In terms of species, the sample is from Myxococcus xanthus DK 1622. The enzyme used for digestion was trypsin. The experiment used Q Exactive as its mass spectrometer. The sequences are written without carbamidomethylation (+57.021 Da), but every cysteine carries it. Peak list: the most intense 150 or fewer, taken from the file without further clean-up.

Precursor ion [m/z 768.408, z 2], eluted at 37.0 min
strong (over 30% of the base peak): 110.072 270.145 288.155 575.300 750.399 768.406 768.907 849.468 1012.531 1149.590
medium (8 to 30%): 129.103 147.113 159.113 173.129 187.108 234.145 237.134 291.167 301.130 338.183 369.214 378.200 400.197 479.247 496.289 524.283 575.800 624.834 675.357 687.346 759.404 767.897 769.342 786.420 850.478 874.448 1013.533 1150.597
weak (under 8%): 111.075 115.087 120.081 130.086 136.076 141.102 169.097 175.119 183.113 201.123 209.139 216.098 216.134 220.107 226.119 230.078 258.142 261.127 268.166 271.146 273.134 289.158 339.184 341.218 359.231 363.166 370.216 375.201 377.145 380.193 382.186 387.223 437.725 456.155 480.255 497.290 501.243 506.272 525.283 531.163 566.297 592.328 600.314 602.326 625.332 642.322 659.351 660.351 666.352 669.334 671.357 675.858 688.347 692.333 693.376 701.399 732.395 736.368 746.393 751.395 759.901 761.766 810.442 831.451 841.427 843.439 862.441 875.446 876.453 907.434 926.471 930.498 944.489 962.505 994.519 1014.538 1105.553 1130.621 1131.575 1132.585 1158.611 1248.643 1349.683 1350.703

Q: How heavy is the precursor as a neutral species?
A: Taking the proton mass 1.00728 off the m/z and then multiplying by 2 gives 1534.801 Da.

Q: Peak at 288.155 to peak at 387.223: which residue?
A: Observed difference: 99.068. Matching residue: valine (V). Residue mass: 99.068.

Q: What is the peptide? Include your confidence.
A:
1) SVTVHYVGTLTSGSK (0.99)

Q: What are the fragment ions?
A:
imm. H 110.072
imm. H isotope 111.075
y1-H2O 129.103
y1-NH3 130.086
imm. Y 136.076
y1 147.113
a2 159.113
b2-H2O 169.097
int VT-CO 173.129
int VT-H2O 183.113
b2 187.108
int VT 201.123
int VH-CO 209.139
y2-H2O 216.134
y2 234.145
int VH 237.134
b3-H2O 270.145
b3-H2O isotope 271.146
int HY-CO 273.134
b3 288.155
b3 isotope 289.158
y3 291.167
int HY 301.130
int TVH 338.183
int TVH isotope 339.184
a4 359.231
b4-H2O 369.214
b4-H2O isotope 370.216
y4 378.200
b4 387.223
int VHY 400.197
y5 479.247
y5 isotope 480.255
a5 496.289
a5 isotope 497.290
int TVHY 501.243
b5-H2O 506.272
b5 524.283
b5 isotope 525.283
y11-H2O++ 566.297
y11++ 575.300
y11++ isotope 575.800
y6 592.328
y12++ 624.834
y12++ isotope 625.332
a6 659.351
a6 isotope 660.351
y13-H2O++ 666.352
b6-H2O 669.334
y13++ 675.357
y13++ isotope 675.858
b6 687.346
b6 isotope 688.347
y7 693.376
y8-H2O 732.395
y8 750.399
prec-H2O++ 759.404
prec-H2O++ isotope 759.901
prec++ 768.406
prec++ isotope 768.907
b7 786.420
y9-H2O 831.451
b8 843.439
y9 849.468
y9 isotope 850.478
b9-H2O 926.471
b9 944.489
y10-H2O 994.519
y10 1012.531
y10 isotope 1013.533
y10 2nd isotope 1014.538
a11 1130.621
y11-H2O 1131.575
y11-H2O isotope 1132.585
y11 1149.590
y11 isotope 1150.597
b11 1158.611

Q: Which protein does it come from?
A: Peptidyl-prolyl cis-trans isomerase (MXAN_6849, Q1CXA7), residues 21 to 35.

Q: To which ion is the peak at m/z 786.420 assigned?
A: You are looking at b7 at m/z 786.420, which corresponds to the first 7 residues (SVTVHYV), charge 1+.

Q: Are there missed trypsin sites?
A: No.